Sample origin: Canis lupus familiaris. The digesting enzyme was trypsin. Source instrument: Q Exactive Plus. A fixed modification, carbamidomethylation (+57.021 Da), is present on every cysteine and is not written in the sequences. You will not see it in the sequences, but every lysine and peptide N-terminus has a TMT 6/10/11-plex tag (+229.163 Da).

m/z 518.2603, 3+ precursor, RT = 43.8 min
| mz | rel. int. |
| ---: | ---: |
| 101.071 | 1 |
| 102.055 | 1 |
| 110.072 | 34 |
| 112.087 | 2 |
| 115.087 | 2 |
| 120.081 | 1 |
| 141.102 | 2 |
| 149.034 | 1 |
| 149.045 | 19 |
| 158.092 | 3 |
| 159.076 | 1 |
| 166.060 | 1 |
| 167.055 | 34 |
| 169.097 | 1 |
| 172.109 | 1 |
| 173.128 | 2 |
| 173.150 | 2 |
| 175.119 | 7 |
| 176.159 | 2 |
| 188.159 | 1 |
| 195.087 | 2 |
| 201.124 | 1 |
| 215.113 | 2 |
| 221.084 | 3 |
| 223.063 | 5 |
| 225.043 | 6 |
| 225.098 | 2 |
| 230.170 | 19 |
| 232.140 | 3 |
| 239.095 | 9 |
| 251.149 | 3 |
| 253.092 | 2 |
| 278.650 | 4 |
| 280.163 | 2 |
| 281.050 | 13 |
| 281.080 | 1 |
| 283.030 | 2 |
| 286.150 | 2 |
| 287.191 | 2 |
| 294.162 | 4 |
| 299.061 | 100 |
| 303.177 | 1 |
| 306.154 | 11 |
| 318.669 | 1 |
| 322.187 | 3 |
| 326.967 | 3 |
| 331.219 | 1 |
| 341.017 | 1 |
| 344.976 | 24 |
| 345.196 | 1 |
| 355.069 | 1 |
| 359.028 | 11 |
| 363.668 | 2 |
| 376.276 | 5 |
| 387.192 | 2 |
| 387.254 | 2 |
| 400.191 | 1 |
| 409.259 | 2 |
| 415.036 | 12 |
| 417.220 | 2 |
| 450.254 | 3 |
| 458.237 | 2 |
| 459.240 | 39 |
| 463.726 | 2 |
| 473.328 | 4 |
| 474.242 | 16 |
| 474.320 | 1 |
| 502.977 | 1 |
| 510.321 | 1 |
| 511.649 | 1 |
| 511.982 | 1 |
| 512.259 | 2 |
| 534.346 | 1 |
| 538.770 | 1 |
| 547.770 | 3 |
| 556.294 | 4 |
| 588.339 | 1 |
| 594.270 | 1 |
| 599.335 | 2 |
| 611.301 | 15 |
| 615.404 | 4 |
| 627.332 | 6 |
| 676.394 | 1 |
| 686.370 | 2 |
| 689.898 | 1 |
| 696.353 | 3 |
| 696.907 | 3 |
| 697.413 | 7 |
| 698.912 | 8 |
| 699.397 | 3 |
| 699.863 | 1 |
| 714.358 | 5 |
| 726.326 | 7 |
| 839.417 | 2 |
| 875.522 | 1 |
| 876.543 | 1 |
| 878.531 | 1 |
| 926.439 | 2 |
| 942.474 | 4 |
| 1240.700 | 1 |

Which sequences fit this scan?
GGDPASLDHGNAGR 0.99

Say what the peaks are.
459.240 b3; 110.072 Imm-H; 230.170 whole tag; 474.242 y5; 611.301 y6; 306.154 y6²⁺; 726.326 y7; 175.119 y1; 627.332 b5; 714.358 b6; 942.474 b8; 556.294 b4; 547.770 y11²⁺; 158.092 y1-NH3; 696.353 b6-H2O; 232.140 y2; 363.668 y7²⁺; 512.259 precursor-H2O³⁺; 599.335 a5; 926.439 y9; 215.113 y2-NH3; 686.370 a6; 112.087 Imm-R-NH3; 287.191 b1; 839.417 y8; 417.220 y4; 463.726 y9²⁺; 286.150 y3-NH3; 303.177 y3; 594.270 y6-NH3; 538.770 y11-H2O²⁺; 400.191 y4-NH3

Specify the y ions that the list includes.
y1, y2, y3, y4, y5, y6, y7, y8, y9 and y11.

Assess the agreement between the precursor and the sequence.
Against the calculated m/z of 518.2604, the error is -0.1 ppm.